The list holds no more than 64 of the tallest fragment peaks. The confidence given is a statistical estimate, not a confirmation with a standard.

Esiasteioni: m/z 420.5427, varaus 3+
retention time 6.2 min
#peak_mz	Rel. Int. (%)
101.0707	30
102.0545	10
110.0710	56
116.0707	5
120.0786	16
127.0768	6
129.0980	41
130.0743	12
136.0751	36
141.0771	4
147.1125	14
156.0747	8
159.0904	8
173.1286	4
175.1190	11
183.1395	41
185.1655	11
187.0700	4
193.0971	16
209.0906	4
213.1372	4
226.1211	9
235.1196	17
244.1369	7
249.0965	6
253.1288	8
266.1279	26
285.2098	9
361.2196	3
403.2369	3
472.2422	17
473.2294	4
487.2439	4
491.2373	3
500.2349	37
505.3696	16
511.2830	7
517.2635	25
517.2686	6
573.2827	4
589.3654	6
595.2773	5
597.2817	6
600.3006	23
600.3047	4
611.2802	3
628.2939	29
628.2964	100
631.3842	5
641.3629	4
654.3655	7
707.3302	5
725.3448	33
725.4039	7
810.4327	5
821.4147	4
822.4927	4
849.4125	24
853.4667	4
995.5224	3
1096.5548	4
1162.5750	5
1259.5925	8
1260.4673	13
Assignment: GYGEGAAGHVSVR
Posterior probability: 0.90
Not ruled out: none
PTMs: none | Precursor error: +0.7 ppm | Share of listed intensity explained: 17% | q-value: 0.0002 | Neutral mass: 1258.606 Da | Residues whose order the peaks leave open: G1-E4, G5-A6, G8-V10, S11-V12
Assignments: [(175.1190, "y1"), (361.2196, "y3"), (654.3655, "y6"), (725.4039, "y7"), (853.4667, "y9"), (193.0971, "a2"), (102.0545, "immonium E"), (110.0710, "immonium H"), (136.0751, "immonium Y")]

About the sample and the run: Enzyme: trypsin.